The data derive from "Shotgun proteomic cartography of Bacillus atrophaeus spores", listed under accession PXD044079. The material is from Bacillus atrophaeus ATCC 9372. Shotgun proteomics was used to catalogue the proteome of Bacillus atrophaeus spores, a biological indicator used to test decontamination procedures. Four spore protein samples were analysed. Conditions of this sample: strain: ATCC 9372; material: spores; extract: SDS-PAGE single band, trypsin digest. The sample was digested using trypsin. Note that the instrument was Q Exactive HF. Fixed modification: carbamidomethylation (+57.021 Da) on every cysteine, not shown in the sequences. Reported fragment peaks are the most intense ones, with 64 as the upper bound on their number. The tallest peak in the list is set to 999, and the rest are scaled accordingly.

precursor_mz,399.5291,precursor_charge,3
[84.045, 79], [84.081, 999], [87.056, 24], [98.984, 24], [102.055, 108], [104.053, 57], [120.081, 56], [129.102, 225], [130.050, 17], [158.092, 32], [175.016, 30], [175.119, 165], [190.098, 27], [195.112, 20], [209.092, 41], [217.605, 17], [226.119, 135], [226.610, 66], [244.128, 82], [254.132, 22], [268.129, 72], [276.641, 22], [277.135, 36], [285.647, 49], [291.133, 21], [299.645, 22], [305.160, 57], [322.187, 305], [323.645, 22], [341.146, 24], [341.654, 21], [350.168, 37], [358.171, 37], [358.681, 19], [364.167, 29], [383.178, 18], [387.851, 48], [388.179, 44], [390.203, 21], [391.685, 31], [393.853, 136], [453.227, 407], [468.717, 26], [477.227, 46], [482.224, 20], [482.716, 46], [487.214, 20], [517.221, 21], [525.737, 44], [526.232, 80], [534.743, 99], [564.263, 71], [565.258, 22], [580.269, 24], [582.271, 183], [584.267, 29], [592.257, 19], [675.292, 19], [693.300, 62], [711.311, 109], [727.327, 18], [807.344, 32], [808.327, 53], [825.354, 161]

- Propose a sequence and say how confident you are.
  KDKNEEMFR
Match probability: 0.99

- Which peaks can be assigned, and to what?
  Imm-E-H2O = 84.045; Imm-K-NH3 = 84.081; Imm-N = 87.056; Imm-E = 102.055; Imm-M = 104.053; Imm-F = 120.081; y1-NH3 = 158.092; y1 = 175.119; b2-H2O = 226.119; b2 = 244.128; b5-NH3²⁺ = 299.645; y2-NH3 = 305.160; y2 = 322.187; int. DKN = 358.171; b6-NH3²⁺ = 364.167; parent-NH3³⁺ = 393.853; y3 = 453.227; y7-NH3²⁺ = 468.717; y7²⁺ = 477.227; int. DKNE = 487.214; y8-H2O²⁺ = 525.737; y8-NH3²⁺ = 526.232; y8²⁺ = 534.743; y4-H2O = 564.263; y4 = 582.271; y5-H2O = 693.300; y5 = 711.311; b6-NH3 = 727.327; y6-H2O = 807.344; y6-NH3 = 808.327; y6 = 825.354